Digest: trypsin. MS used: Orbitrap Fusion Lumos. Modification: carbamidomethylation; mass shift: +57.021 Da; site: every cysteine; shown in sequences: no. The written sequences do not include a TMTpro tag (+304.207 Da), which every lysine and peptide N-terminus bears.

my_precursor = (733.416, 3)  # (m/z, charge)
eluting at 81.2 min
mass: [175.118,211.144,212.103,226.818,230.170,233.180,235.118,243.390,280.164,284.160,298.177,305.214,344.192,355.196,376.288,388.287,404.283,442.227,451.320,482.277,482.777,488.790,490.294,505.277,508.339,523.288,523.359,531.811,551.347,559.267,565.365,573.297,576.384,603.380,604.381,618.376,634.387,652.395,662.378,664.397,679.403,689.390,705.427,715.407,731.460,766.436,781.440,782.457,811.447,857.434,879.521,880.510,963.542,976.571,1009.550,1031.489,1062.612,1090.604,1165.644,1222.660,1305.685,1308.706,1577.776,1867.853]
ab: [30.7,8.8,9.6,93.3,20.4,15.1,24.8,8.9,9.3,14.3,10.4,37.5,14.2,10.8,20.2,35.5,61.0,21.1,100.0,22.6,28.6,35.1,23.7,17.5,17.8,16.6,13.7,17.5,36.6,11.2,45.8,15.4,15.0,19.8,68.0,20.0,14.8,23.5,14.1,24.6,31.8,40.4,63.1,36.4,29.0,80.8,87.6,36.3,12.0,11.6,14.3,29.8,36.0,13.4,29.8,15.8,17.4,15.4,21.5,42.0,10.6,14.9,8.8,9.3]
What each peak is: 451.320 = y1 | 781.440 = b4 | 766.436 = y4 | 404.283 = b1 | 565.365 = y2 | 1222.660 = b9 | 305.214 = cleaved tag | 551.347 = b2 | 488.790 = y6(2+) | 679.403 = y3 | 1009.550 = b6 | 880.510 = b5 | 652.395 = b3 | 1165.644 = b8 | 376.288 = a1 | 1090.604 = y8 | 634.387 = b3-18 | 879.521 = y5 | 662.378 = y3-17 | 523.359 = a2 | 976.571 = y6 | 355.196 = internal GPLS | 298.177 = internal PLS | 212.103 = internal GGP | 280.164 = internal PLS-18 | 211.144 = internal PL
Rank 1: VFTEVT(+27.99)VGGPLSNNK, very likely, 90%
Modified residues: formylation on T6; Elemental formula: C86[13C]14H162N20[15N]4O30; Calculated mass: 2197.2240 Da; Share of listed intensity explained: 47%; Cleavages seen: 14 of 14; Measured neutral mass: 2197.226 Da